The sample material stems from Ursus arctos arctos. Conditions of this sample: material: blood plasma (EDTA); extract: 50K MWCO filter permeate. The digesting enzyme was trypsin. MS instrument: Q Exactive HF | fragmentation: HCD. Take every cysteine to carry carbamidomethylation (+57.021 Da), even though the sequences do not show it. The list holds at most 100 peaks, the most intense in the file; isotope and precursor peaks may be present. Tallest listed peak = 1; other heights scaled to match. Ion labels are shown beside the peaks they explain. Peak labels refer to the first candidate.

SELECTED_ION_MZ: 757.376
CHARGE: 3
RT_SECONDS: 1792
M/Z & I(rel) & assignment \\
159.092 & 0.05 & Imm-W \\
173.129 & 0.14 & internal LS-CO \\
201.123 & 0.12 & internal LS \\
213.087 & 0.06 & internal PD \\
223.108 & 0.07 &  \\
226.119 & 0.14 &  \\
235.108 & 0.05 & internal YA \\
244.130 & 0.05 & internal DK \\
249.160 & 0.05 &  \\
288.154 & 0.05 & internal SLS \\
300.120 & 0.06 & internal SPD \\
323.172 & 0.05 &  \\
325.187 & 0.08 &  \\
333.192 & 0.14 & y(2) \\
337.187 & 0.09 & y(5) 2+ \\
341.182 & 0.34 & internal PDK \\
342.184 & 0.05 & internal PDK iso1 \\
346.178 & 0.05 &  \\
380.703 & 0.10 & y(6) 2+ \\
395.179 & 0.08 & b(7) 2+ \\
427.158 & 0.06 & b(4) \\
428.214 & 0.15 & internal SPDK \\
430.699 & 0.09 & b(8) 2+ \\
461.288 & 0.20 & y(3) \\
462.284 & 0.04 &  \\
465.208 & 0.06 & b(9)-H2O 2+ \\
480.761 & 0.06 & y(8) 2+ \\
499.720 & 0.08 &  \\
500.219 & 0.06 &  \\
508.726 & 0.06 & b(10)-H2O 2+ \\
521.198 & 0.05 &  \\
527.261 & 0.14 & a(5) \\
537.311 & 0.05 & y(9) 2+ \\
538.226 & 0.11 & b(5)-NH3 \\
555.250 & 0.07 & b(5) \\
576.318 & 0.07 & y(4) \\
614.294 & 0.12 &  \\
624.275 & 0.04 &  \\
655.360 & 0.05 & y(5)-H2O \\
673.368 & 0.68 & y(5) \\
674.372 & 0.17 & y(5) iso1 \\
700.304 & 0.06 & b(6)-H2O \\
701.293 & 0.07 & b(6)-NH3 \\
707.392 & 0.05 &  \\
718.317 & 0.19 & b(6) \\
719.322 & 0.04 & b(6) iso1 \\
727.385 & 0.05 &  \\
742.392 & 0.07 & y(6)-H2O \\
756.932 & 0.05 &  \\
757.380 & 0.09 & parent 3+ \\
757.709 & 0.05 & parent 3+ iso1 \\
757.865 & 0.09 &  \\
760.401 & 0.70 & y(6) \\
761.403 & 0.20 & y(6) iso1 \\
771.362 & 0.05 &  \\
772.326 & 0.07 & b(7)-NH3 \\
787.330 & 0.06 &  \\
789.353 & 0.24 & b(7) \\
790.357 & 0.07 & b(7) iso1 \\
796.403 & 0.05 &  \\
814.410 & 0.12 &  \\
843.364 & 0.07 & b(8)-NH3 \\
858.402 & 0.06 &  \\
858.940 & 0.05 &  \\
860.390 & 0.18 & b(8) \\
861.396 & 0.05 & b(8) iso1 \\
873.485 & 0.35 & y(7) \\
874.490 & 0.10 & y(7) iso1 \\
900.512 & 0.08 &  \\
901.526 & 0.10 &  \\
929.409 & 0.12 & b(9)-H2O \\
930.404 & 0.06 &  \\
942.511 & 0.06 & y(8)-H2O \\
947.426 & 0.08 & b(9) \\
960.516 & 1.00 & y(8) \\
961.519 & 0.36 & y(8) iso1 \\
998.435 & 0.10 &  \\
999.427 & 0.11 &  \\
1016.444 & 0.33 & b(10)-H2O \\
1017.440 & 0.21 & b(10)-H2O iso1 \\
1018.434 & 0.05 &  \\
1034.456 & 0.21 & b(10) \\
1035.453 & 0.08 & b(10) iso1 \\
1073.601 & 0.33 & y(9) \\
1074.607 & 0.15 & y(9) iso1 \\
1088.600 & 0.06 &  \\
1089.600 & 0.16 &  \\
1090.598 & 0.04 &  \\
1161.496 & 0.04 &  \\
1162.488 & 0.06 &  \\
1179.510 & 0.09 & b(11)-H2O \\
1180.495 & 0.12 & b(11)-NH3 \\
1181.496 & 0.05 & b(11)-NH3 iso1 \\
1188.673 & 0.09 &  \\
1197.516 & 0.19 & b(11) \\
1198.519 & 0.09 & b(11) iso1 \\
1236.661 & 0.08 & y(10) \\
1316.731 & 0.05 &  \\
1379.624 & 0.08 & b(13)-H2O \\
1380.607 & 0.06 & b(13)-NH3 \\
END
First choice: (pyro)-QSNNKYAASSYLSLSPDKWK
Certainty: high
Not ruled out: n/a
Modifications: cyclisation to pyroglutamate on the N-terminus | Chemical formula: C102H152N26O33 | Theoretical neutral mass: 2269.1015 Da | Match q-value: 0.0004 | Measured neutral mass: 2269.106 Da